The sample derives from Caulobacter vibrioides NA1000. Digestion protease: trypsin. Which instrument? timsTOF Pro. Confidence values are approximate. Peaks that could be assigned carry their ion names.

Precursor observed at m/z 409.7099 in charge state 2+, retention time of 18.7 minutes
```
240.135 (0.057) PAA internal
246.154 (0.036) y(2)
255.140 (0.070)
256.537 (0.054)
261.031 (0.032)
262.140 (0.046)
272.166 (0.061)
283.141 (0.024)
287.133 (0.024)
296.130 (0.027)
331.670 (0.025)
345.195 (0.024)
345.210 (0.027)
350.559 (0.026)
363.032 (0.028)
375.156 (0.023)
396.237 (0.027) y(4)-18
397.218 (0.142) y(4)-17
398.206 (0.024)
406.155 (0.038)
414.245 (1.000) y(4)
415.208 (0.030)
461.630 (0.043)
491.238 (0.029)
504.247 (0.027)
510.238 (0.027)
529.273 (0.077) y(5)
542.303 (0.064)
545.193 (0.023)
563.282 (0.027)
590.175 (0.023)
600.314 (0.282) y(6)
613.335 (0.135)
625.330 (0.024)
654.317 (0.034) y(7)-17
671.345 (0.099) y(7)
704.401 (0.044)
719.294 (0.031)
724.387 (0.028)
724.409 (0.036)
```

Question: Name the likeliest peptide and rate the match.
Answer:
1. FAADPAAR [99%]

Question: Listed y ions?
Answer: y2, y4, y5, y6 and y7.

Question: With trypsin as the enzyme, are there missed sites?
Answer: None present.

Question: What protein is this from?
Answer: Peptidase, M14 family (CCNA_00313, A0A0H3C5L8), residues 576 to 583.

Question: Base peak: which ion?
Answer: m/z 414.245 = y(4); the last 4 residues (PAAR), charge 1+.